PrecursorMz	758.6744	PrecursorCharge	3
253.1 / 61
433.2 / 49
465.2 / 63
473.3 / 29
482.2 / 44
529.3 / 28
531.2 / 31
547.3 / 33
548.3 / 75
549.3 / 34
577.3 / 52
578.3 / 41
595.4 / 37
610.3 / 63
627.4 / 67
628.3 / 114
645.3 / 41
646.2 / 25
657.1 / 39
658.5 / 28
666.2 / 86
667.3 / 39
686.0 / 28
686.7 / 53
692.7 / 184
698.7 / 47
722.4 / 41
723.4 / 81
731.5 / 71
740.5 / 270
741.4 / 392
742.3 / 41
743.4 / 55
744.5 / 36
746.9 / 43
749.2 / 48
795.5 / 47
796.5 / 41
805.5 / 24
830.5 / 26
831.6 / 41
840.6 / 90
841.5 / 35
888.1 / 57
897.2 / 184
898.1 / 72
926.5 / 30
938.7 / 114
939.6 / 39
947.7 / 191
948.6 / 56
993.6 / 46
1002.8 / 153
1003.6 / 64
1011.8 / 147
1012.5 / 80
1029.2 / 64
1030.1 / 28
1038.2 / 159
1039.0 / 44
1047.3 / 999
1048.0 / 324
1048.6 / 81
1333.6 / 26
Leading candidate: N(+0.98)GGLGSSGLSNGTGSTMEALTQAY (tentative); or NGGLGSSGLSN(+0.98)GTGSTMEALTQAY (speculative)
Protein: CUGBP Elav-like family member 1 (CELF1, Q92879); Taxon: Homo sapiens; Measured neutral mass: 2273.001 Da
Fragment matches (top candidate):
253.1	y2+
465.2	y4-NH3+
482.2	y4+
577.3	y5-H2O+
595.4	y5+
666.2	y6+ or b16-H2O++
740.5	b17++
795.5	y7+
840.6	b19++
897.2	b20++
926.5	y8+
938.7	b21-H2O++
947.7	b21++
1011.8	b22++
1038.2	b23-H2O++
1047.3	b23++

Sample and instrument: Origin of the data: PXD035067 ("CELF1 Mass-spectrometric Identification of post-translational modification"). Sample from Homo sapiens. Sample details: strain: MCF-10A; material: cells, GFP-CELF1 immunoprecipitate gel band; genotype: overexpression of GFP-tagged wild-type CELF1; extract: chymotrypsin digest. Proteolytic enzyme: chymotrypsin. MS2 spectra: CID, acquired on Orbitrap Fusion Lumos. Fragments were measured at unit resolution, so match them within 0.5 m/z.